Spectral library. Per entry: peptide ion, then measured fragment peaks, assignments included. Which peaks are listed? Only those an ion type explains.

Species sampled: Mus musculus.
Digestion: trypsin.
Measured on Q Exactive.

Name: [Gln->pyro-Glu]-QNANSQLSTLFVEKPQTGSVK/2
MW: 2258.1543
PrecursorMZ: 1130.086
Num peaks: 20
186.087 9 internal NA
327.167 7 internal PQT
411.162 35 b4
480.183 16 b5-H2O
498.195 32 b5
608.243 13 b6-H2O
609.227 9 b6-NH3
626.251 11 b6
716.394 100 y7
739.335 63 b7
844.486 35 y8
973.529 14 y9
974.537 14 y9 isotope
1072.595 26 y10
1073.600 31 y10 isotope
1219.670 45 y11
1332.746 13 y12
1503.815 11 y14-NH3
1520.832 24 y14
1521.831 30 y14 isotope
Probability correct: 99%

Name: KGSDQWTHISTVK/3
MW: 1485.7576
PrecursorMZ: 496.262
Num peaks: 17
130.087 100 y1-NH3
147.113 78 y1
159.092 91 Imm-W
251.150 19 internal HI
342.706 35 y6(2+)
388.184 33 b4
434.262 68 y4
470.719 91 b8(2+)
486.270 40 y8(2+)
516.245 24 b5
518.748 41 b9-NH3(2+)
547.347 28 y5
621.304 27 b11(2+)
684.405 78 y6
785.454 71 y7
803.365 26 b7
940.430 41 b8
Probability correct: 99%

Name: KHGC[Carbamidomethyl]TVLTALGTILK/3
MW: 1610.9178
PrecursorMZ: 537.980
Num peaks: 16
147.112 20 y1
173.128 15 internal TV-CO
197.128 16 internal LT-H2O
201.123 24 internal TV
215.138 20 internal LT
254.149 26 internal LGT-H2O
260.196 43 y2
272.160 15 internal LGT
475.746 26 b9-H2O(2+)
531.350 100 y5
566.249 16 b5-H2O
644.433 76 y6
683.326 86 b6
715.471 66 y7
816.518 86 y8
929.601 16 y9
Probability correct: 99%

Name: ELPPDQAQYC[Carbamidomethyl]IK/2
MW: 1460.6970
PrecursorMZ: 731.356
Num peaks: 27
130.086 4 y1-NH3
136.076 3 Imm-Y
147.113 5 y1
213.087 3 internal PD
215.139 12 a2
243.134 4 b2
260.197 5 y2
310.139 6 internal PPD
341.145 4 internal PDQ
412.183 2 internal PDQA
420.227 5 y3
438.198 5 internal PPDQ
509.234 5 internal PPDQA
540.242 2 internal PDQAQ
561.766 16 y9(2+)
583.290 7 y4
610.292 100 y10(2+)
637.294 10 internal PPDQAQ
694.323 2 y5-NH3
703.303 2 internal PDQAQY
711.349 4 y5
782.388 7 y6
893.420 4 y7-NH3
910.444 7 y7
1025.472 10 y8
1122.525 22 y9
1219.576 9 y10
Probability correct: 99%

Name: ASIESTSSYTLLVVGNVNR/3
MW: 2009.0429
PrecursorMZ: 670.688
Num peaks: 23
136.076 9 Imm-Y
158.093 2 y1-NH3
172.072 2 internal GN
175.119 11 y1
213.160 3 internal LV
214.120 2 internal NV
243.135 4 internal IE
254.150 13 b3-H2O
271.141 3 internal VGN
272.135 3 y2-NH3
330.165 3 internal SIE
401.203 5 b4
502.273 15 y4
559.295 100 y5
641.337 9 y6-NH3
658.363 86 y6
757.432 68 y7
870.517 30 y8
983.607 9 y9
1009.450 14 b10-H2O
1084.645 4 y10
1085.647 5 y10 isotope
1122.527 4 b11-H2O
Probability correct: 99%